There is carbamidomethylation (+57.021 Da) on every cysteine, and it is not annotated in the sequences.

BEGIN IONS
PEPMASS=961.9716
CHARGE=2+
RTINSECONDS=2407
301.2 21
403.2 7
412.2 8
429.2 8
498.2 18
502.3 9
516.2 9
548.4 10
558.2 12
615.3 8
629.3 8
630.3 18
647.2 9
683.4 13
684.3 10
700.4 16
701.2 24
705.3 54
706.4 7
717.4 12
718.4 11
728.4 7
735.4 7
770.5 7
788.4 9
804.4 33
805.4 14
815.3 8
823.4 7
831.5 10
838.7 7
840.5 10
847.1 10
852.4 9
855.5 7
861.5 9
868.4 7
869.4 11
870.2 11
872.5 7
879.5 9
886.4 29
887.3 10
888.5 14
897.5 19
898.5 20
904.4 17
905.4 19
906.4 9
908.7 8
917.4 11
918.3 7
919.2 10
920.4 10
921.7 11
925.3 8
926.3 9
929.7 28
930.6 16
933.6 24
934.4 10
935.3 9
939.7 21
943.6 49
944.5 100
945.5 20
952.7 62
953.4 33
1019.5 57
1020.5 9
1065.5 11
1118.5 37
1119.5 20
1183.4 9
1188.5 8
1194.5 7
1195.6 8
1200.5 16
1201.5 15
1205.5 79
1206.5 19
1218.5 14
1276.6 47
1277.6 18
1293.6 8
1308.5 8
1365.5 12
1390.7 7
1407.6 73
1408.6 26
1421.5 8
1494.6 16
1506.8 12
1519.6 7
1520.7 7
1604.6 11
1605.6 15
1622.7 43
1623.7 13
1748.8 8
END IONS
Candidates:
* SNTNVMASVNTVFEQPGK [0.99]
Modifications: none; Molecular formula: C81H131N23O29S; Mass error: +4.3 ppm; Explained intensity: 55%; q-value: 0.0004; Observed mass: 1921.929 Da
Assignments: y3 (301.2); y4-NH3 (412.2); y4 (429.2); b5-H2O (498.2); b5 (516.2); y5 (558.2); b6-H2O (629.3); b6-NH3 (630.3); b6 (647.2); b7-H2O (700.4); b7-NH3 (701.2); y6 (705.3); y6 13C (706.4); y7 (804.4); b8 (805.4); y16²⁺ (861.5); b9-H2O (886.4); b9 (904.4); y8 (905.4); y8 13C (906.4); precursor-H2O²⁺ (952.7); y9 (1019.5); y9 13C (1020.5); y10 (1118.5); y11-NH3 (1188.5); b12-H2O (1200.5); y11 (1205.5); y11 13C (1206.5); b12 (1218.5); y12 (1276.6); y12 13C (1277.6); b13 (1365.5); y13-NH3 (1390.7); y13 (1407.6); y13 13C (1408.6); b14 (1494.6); y14 (1506.8); b15-H2O (1604.6); b15-NH3 (1605.6); b15 (1622.7); b15 13C (1623.7); a17 (1748.8)

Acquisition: Recorded for this sample: run type: standard; material: synthetic tryptic peptide pool. Instrument: Orbitrap Fusion ETD; fragmentation: CID. Fragment m/z values are accurate only to about 0.5. Sample: chemically synthesised peptides.